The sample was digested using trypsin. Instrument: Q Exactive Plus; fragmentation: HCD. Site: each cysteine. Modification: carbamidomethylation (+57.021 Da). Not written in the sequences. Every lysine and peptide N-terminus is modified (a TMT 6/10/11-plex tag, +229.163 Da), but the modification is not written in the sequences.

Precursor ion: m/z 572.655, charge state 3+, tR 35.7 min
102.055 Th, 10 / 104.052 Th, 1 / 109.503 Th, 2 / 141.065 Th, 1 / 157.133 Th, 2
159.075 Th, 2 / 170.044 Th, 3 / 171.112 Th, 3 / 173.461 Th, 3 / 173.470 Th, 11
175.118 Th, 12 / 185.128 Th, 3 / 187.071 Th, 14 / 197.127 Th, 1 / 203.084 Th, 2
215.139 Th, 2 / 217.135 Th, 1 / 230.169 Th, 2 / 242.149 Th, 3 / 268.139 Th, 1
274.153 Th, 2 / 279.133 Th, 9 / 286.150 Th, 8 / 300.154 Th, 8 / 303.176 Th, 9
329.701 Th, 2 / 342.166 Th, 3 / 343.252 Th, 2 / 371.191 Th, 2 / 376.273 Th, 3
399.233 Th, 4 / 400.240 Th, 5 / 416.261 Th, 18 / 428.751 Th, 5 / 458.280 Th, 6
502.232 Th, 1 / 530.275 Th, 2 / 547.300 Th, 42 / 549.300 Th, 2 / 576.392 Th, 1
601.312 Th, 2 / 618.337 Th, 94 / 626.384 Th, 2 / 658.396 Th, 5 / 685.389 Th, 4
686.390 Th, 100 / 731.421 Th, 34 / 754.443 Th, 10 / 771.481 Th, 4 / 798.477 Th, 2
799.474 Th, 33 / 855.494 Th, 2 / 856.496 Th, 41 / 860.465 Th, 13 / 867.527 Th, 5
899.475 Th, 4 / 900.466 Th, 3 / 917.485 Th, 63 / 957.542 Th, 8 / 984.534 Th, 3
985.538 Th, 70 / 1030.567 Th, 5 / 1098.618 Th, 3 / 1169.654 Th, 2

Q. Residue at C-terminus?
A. R = arginine.

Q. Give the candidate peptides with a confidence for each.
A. IDDILGEIAMIQR, probability 99%

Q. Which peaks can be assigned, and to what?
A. 175.118 = y1, 303.176 = y2, 416.261 = y3, 547.300 = y4, 274.153 = y4(2+), 618.337 = y5, 731.421 = y6, 860.465 = y7, 917.485 = y8, 1030.567 = y9, 343.252 = b1, 458.280 = b2, 686.390 = b4, 799.474 = b5, 856.496 = b6, 985.538 = b7, 1098.618 = b8, 1169.654 = b9, 286.150 = y2-NH3, 399.233 = y3-NH3, 530.275 = y4-NH3, 601.312 = y5-NH3, 899.475 = y8-H2O, 900.466 = y8-NH3, 658.396 = a4, 771.481 = a5, 957.542 = a7, 157.133 = int IA-CO, 159.075 = int GE-CO, 171.112 = int LG, 185.128 = int IA, 187.071 = int GE, 203.084 = int AM, 242.149 = int IQ, 300.154 = int LGE, 371.191 = int GEIA, 102.055 = imm. E, 104.052 = imm. M, 230.169 = tag ion

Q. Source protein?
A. Uncharacterized protein (CTHT_0015440, G0S1Z9, Chaetomium thermophilum), residues 774 to 786.